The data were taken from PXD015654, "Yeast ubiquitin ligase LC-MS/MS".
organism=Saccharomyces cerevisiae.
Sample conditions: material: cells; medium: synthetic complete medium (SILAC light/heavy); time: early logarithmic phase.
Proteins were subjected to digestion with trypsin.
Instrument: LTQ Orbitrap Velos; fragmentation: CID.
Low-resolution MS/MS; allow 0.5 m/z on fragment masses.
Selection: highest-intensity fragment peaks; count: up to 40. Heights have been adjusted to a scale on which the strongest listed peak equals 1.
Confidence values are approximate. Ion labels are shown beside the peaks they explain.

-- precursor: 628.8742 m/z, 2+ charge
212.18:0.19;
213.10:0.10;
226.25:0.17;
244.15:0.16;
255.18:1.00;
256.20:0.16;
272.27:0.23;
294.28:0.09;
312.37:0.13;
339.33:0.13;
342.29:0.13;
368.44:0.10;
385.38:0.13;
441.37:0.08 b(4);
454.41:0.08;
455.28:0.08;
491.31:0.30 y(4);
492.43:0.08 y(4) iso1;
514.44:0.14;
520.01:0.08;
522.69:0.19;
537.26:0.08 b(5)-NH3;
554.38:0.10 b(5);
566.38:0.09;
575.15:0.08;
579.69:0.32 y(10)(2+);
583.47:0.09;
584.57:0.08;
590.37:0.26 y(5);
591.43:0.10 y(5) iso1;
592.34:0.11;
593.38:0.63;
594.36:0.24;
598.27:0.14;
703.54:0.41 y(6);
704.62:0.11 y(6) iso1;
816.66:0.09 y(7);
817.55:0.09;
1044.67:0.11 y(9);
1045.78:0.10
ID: VLNNLIVSHNK[+6.0201] (very strong)
Formula: C49[13C]6H95N17O16 | Bonds covered: 6 of 10 | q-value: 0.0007 | Source protein: Transcriptional activator/repressor MOT3 (MOT3, P54785) | Protein's organism: Saccharomyces cerevisiae | Order not fixed by the main ion series: S8-K11